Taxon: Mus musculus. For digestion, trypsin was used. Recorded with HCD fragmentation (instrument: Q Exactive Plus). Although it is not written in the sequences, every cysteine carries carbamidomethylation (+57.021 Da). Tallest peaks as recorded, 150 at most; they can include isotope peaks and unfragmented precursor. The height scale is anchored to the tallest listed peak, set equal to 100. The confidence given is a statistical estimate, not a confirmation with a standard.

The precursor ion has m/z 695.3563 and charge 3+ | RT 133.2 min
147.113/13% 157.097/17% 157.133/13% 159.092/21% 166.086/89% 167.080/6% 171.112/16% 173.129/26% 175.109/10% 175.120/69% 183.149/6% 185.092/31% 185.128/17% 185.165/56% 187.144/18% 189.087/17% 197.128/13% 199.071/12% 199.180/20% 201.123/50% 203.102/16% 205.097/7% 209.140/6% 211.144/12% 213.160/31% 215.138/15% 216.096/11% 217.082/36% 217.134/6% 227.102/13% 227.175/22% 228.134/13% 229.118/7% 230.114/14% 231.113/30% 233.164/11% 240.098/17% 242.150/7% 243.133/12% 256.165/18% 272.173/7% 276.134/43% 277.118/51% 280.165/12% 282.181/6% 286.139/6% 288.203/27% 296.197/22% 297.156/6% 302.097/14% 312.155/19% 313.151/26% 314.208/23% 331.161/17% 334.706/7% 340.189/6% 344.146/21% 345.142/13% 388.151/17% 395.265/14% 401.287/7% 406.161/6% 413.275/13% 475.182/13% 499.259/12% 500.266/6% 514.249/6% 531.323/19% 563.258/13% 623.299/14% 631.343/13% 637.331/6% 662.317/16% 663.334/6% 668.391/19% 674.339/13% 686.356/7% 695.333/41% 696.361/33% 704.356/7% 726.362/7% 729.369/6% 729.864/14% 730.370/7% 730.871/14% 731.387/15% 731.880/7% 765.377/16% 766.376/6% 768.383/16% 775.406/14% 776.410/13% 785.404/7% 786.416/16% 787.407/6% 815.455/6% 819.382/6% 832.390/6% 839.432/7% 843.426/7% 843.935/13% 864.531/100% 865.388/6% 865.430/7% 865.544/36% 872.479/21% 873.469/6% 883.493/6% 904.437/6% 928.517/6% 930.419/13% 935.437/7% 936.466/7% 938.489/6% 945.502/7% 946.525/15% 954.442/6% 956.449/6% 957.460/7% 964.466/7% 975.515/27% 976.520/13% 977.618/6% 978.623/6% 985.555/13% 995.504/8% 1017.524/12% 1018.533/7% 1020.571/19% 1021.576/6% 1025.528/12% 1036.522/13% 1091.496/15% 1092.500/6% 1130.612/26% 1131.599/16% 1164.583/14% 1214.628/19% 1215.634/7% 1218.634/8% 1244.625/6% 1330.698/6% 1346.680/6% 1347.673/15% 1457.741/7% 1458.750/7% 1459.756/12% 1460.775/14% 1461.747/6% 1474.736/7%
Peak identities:
- y1 +R, 175.12
- y2 +I, 288.20
- y5 +GSV, 531.32
- y6 +H, 668.39
- y7 +F, 815.46
- y8 +G, 872.48
- y9 +L, 985.56
- y11 +ND, 1214.63
- y13 +GW, 1457.74
- y13²⁺, 729.37
- y15²⁺ +DL, 843.43
- y17²⁺ +AD, 936.47
- b2 +VL, 213.16
- b5 +ADD, 514.25
- b14-H2O²⁺, 768.38
- a2, 185.17
- immonium W, 159.09
- y15²⁺+i, 843.94
- y11+i, 1215.63
- y13+i, 1458.75
Top hit: VLADDLGWNDLGFHGSVIR (0.99)
Modified residues: none; Precursor error: -0.8 ppm; Bonds covered: 12 of 18; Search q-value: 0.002; Measured neutral mass: 2083.047 Da